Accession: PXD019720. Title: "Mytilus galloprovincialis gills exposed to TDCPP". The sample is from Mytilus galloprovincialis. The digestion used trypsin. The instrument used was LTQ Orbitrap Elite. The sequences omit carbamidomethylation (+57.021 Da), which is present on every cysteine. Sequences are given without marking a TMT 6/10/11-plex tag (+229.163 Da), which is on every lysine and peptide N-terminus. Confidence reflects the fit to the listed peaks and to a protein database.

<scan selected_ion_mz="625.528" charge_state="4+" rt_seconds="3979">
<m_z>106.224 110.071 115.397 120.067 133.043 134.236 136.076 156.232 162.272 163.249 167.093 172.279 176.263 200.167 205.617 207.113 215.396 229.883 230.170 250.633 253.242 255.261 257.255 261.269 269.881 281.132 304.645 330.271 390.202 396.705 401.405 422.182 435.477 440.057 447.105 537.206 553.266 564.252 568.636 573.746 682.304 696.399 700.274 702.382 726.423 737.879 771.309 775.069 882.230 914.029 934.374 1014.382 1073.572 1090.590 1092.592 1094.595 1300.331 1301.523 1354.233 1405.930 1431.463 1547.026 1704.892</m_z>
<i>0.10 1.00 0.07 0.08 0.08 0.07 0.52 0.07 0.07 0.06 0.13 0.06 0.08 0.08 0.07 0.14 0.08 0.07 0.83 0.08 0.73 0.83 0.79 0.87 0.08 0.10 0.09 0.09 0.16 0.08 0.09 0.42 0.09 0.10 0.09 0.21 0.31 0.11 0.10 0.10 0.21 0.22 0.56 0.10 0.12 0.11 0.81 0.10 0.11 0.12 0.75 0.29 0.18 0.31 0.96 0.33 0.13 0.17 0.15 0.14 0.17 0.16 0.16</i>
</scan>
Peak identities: y3 422.182; y4 537.206; y5 700.274; y6 771.309; y7 934.374; b1 390.202; b2 553.266; b3 682.304; b6 1014.382; immonium H 110.071; immonium C(cam) 133.043; immonium Y 136.076; intact tag 230.170
Top hit: CYECGDKGHYAYDCSR 99%
Chemical formula: C99[13C]8H157N27[15N]2O34S3
Intensity explained: 40%
Observed mass: 2498.083 Da
Order not fixed by the main ion series: C4-D6, K7-H9, C14-R16